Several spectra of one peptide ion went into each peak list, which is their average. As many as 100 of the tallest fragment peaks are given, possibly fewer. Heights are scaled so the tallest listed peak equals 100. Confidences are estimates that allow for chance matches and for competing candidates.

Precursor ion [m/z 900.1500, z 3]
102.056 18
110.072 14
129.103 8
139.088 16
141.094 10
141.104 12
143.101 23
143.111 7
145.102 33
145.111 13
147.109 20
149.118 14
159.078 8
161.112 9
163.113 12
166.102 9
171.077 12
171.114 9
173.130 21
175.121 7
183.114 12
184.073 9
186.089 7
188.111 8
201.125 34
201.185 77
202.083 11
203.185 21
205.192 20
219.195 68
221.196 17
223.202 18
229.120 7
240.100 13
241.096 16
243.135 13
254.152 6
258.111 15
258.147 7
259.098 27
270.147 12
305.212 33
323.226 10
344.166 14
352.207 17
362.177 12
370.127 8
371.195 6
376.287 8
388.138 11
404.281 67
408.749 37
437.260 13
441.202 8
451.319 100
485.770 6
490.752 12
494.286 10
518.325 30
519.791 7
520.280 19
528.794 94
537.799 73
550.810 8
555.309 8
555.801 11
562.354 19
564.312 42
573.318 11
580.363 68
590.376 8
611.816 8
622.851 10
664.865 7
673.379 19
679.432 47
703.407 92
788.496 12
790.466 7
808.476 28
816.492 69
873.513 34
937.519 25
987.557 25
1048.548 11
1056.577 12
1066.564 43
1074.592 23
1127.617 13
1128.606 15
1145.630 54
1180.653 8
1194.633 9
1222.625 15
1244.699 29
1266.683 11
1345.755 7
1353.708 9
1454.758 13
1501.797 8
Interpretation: (itraq8)-VNANIGNSAVTSSIEEEVEK(itraq8) (prob. 99%)
Mods: an iTRAQ 8-plex tag on the N-terminus and an iTRAQ 8-plex tag on K20; Formula: C100[13C]14H192N30[15N]2O42; Calculated mass: 2697.4282 Da; Share of listed intensity explained: 52%; Bond coverage: 17 of 19; Protein match: Phosphomethylpyrimidine synthase (thiC, P30136); Location: 236-255
Annotated peaks: 102.056 is E immonium; 159.078 is int(SA); 171.114 is int(IG); 173.130 is int(VT-CO); 183.114 is int(VT-H2O); 184.073 is int(NS-H2O); 186.089 is int(NA); 201.125 is int(VT); 202.083 is int(NS); 229.120 is int(EV); 243.135 is int(IE); 258.147 is int(SAV); 259.098 is int(EE); 305.212 is tag ion; 370.127 is int(EEE-H2O); 376.287 is a1; 388.138 is int(EEE); 404.281 is b1; 451.319 is y1; 518.325 is b2; 562.354 is y2-H2O; 580.363 is y2; 679.432 is y3; 703.407 is b4; 788.496 is a5; 790.466 is y4-H2O; 808.476 is y4; 816.492 is b5; 873.513 is b6; 937.519 is y5; 987.557 is b7; 1048.548 is y6-H2O; 1056.577 is b8-H2O; 1066.564 is y6; 1074.592 is b8; 1127.617 is b9-H2O; 1128.606 is b9-NH3; 1145.630 is b9; 1244.699 is b10; 1266.683 is y8; 1345.755 is b11; 1353.708 is y9; 1454.758 is y10; 1501.797 is b13-H2O

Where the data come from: Sample origin: Escherichia coli. Frag. method: HCD.